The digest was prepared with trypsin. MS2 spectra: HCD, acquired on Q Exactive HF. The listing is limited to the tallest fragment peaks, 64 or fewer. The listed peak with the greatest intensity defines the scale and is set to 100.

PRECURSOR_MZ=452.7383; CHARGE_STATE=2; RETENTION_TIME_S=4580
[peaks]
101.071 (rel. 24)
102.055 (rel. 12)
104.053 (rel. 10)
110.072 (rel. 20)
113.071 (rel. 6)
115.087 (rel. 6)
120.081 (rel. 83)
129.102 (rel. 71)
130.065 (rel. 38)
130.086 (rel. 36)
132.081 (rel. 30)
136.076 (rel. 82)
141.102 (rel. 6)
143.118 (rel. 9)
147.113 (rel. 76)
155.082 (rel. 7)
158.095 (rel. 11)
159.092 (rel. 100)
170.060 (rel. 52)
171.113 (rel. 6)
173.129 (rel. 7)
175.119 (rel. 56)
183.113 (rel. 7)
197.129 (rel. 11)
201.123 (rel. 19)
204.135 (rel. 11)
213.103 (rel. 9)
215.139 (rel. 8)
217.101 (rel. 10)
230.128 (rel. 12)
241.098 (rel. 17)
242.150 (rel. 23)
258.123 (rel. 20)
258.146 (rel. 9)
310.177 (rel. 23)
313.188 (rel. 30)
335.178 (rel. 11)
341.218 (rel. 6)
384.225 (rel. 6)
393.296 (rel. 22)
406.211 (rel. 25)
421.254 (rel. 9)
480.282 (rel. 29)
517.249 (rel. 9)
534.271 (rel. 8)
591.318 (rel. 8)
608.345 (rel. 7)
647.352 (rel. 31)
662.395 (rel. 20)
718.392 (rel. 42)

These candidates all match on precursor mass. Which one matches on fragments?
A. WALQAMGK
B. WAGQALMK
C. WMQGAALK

Answer: A
Matched b and y ions by option: 8 for A, 4 for B and 2 for C.

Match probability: 0.99
Matched peaks: immonium Q = 101.071 | immonium M = 104.053 | y1-H2O = 129.102 | y1-NH3 = 130.086 | y1 = 147.113 | immonium W = 159.092 | y2 = 204.135 | a2 = 230.128 | b2 = 258.123 | int(ALQ) = 313.188 | y3 = 335.178 | int(ALQA) = 384.225 | y4 = 406.211 | y5-NH3 = 517.249 | y5 = 534.271 | y6 = 647.352 | y7 = 718.392